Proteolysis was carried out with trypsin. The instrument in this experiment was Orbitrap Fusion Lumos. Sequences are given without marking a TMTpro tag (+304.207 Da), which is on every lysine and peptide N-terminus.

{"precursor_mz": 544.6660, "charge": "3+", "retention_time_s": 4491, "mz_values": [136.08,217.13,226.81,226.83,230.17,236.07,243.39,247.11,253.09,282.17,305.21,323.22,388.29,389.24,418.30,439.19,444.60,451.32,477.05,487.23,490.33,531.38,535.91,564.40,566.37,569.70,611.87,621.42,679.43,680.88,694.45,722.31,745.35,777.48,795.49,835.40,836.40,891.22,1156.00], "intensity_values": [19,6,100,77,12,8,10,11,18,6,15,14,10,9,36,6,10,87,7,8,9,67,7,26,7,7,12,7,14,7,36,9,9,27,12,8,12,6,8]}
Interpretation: LIYTASDLK
P(correct): 0.99
Monoisotopic mass: 1630.9791 Da; Explained intensity: 45%; Cleavages seen: 7 of 8; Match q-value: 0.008
Fragment assignments:
* 451.32 = y1+
* 564.40 = y2+
* 679.43 = y3+
* 418.30 = b1+
* 531.38 = b2+
* 694.45 = b3+
* 795.49 = b4+
* 777.48 = b4-H2O+
* 136.08 = Y immonium
* 305.21 = intact tag